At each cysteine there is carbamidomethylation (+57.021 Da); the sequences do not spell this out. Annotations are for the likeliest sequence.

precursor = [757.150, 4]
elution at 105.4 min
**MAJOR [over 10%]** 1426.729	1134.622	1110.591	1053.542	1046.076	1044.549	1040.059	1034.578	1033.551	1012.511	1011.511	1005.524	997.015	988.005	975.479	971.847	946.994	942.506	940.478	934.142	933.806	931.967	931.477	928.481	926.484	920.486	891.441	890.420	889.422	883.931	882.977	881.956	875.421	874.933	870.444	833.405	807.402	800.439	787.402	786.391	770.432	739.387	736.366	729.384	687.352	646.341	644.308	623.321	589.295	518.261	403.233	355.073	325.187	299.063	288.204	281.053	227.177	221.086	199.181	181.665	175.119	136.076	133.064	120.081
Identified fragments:
175.119 → y1
288.204 → y2
403.233 → y3
518.261 → y4
589.295 → y5
736.366 → y6
807.402 → y7
920.486 → y8
1134.622 → y10
1426.729 → y12
933.806 → y26³⁺
227.177 → b2
800.439 → b16²⁺
881.956 → b17²⁺
997.015 → b19²⁺
1053.542 → b20²⁺
623.321 → y11-H2O²⁺
988.005 → b19-H2O²⁺
1044.549 → b20-H2O²⁺
199.181 → a2
325.187 → PGIG internal
120.081 → imm. F
136.076 → imm. Y
934.142 → y26³⁺ 13C
Peptide: LIGVDRPGIGASTPHQYETILAFADDLR [very likely, 90%]
Elemental formula: C135H213N37O42 | Calculated monoisotopic mass: 3024.5669 Da | Explained intensity: 61% | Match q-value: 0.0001 | From protein: Conserved protein (Rv1191, O05293) | Taxon: Mycobacterium tuberculosis

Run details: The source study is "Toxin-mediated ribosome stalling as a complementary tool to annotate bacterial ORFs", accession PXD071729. Organism(s): Mycobacterium tuberculosis H37Rv. The proteins had been digested by trypsin. The peptides were measured on Orbitrap Eclipse.